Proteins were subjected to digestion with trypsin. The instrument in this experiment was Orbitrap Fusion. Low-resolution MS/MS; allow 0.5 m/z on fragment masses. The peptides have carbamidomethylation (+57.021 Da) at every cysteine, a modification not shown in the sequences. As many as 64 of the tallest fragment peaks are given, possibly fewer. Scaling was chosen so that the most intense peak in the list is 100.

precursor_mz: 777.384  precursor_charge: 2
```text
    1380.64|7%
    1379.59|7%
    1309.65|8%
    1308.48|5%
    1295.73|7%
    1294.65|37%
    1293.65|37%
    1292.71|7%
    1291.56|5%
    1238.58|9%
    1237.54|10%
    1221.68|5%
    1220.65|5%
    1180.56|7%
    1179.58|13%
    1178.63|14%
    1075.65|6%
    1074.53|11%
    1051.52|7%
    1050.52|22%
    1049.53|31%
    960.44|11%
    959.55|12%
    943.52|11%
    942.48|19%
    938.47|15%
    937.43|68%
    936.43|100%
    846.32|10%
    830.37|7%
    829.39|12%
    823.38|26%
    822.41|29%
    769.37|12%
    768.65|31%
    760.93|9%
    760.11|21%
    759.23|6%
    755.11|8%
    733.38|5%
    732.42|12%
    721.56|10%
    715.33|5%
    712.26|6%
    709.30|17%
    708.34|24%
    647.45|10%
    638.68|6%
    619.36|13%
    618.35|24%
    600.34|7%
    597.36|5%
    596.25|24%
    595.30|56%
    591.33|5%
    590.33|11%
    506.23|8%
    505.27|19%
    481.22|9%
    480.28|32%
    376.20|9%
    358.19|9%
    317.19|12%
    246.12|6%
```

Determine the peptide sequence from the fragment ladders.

Since the precursor at m/z 777.384 has charge 2+, its neutral mass is 1552.753 Da.

y series read C-terminus first; origin at water plus a proton (19.018):
y2 246.12: +227.10 = possibly A + R, or K/Q + V, or L/I + N
y3 317.19: +71.07 = A
y4 480.28: +163.09 = Y
y5 595.30: +115.02 = D
y6 708.34: +113.04 = L/I
y7 822.41: +114.07 = N
y8 936.43: +114.02 = N
y9 1049.53: +113.10 = L/I
y10 1178.63: +129.10 = E
y11 1293.65: +115.02 = D
Interval from the last y ion to the full peptide (MH+): 260.11 = possibly E + M, or F + L/I, or L/I + M(+15.99), or P + Y

b series (read from the N-terminus; start 1.007, a proton):
b ion 376.20: +375.19 = an open gap
b ion 505.27: +129.07 = E
b ion 618.35: +113.08 = L/I
b ion 732.42: +114.07 = N
b ion 846.32: +113.90 = N
b ion 959.55: +113.23 = L/I
b ion 1074.53: +114.98 = D
b ion 1237.54: +163.01 = Y
b ion 1308.48: +70.94 = A
b ion 1379.59: +71.11 = A
The whole peptide (MH+ - H2O) lies 156.16 above the last b ion, matching R

Together the steps give [260.11 Da]DELNNLDYAAR, with each open stretch written as its mass. I and L are not distinguished.

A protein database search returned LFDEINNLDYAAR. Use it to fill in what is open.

- LF: calculated 260.152, observed 260.11
Total: 1552.752 Da calculated, 1552.753 Da from the precursor.

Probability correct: 0.99
Annotated peaks:
936.43,y8
937.43,y8 iso1
595.30,y5
1293.65,y11
1294.65,y11 iso1
480.28,y4
768.65,precursor-18^2+
1049.53,y9
822.41,y7
708.34,y6
618.35,b5
596.25,y5 iso1
1050.52,y9 iso1
942.48,b8-17
505.27,b4
1178.63,y10
1179.58,y10 iso1
959.55,b8
317.19,y3
732.42,b6
769.37,precursor-17^2+
829.39,b7-17
590.33,a5
1074.53,b9
943.52,b8-17 iso1
647.45,y11^2+
1237.54,b10
846.32,b7
1238.58,b10 iso1
376.20,b3
481.22,y4 iso1
358.19,b3-18
506.23,b4 iso1
830.37,b7-17 iso1
1379.59,b12
600.34,b5-18
1380.64,b12 iso1
246.12,y2
1075.65,b9 iso1
1220.65,b10-17
1308.48,b11
715.33,b6-17
733.38,b6 iso1
1291.56,b11-17